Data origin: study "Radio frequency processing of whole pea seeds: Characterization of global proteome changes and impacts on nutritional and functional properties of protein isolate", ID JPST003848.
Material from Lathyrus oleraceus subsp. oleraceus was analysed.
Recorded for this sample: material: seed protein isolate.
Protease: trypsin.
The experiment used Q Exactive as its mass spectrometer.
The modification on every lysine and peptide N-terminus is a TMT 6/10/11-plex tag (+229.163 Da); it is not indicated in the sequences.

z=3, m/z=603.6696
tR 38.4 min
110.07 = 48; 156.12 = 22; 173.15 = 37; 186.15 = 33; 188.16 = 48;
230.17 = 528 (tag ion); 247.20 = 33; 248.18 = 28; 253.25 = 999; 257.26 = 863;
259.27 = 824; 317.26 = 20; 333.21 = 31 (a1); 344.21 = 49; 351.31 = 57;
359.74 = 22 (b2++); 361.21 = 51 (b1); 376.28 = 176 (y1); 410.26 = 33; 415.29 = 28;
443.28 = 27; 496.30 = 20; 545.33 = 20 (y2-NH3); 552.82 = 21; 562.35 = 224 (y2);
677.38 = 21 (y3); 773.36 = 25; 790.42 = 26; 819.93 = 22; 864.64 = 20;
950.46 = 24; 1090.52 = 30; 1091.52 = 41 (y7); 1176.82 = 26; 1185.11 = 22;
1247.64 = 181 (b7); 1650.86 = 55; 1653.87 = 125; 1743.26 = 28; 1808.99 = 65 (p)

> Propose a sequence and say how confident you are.
1. MKEGNNDWK	0.99